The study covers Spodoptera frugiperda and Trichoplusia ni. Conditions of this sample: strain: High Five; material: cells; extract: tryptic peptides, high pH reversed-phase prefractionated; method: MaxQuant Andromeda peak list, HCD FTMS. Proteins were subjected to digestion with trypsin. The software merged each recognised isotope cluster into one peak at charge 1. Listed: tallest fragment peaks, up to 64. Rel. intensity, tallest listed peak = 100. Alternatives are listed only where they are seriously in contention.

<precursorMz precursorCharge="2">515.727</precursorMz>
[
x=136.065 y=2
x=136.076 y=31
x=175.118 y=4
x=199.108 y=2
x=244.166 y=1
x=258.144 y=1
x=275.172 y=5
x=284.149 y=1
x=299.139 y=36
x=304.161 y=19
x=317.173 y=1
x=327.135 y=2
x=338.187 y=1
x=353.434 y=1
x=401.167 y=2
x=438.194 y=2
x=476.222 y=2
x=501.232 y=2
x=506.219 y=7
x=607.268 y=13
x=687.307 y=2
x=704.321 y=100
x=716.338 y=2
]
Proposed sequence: YYPTSDER
Confidence: high, 99%
Other contenders: none
PTMs: none
Chemical formula: C45H63N11O17
Theoretical neutral mass: 1029.4403 Da
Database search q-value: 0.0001
Source protein: Spermine synthase (LOC113502268, A0A7E5WHD9)
Position in protein: 126-133
Protein's organism: Trichoplusia ni
Residues whose order the peaks leave open: S5-D6
Peak assignments: 136.076 -> immonium Y, 175.118 -> y1, 199.108 -> PT internal, 299.139 -> a2, 304.161 -> y2, 327.135 -> b2, 401.167 -> PTSD internal, 506.219 -> y4, 607.268 -> y5, 704.321 -> y6